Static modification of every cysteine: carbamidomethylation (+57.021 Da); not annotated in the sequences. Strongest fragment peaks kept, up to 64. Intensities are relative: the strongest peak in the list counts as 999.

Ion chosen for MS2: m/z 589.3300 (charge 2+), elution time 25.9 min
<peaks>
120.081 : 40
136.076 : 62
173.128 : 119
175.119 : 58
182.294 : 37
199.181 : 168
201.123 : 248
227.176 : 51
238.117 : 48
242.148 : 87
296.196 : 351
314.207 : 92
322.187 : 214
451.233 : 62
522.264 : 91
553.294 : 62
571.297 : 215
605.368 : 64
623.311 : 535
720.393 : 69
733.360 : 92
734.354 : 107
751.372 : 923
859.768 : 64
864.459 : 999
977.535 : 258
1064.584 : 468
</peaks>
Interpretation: ISILQTAEFR
How sure: 99%
Lower-ranked matches: none
Chemical formula: C53H88N14O16 | Theoretical neutral mass: 1176.6503 Da | Cleavages seen: 9 of 9 | From protein: Importin subunit alpha-5 (KPNA1, P52294) | Protein positions: 386-395 | Protein's organism: Homo sapiens | Observed mass: 1176.645 Da | Residues whose order the peaks leave open: none
Peak identities: 175.119 = y1+, 322.187 = y2+, 451.233 = y3+, 522.264 = y4+, 623.311 = y5+, 751.372 = y6+, 864.459 = y7+, 977.535 = y8+, 1064.584 = y9+, 201.123 = b2+, 314.207 = b3+, 733.360 = y6-H2O+, 734.354 = y6-NH3+, 296.196 = b3-H2O+, 173.128 = a2+, 199.181 = int. IL-CO, 227.176 = int. IL, 242.148 = int. LQ, 120.081 = immonium F

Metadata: The origin of the sample is Homo sapiens. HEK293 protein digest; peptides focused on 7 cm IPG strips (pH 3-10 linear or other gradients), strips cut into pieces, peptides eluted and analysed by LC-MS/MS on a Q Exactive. The sample: run type: fraction series; strain: HEK293; material: cells; fraction: 14. Note that fragmentation was by HCD.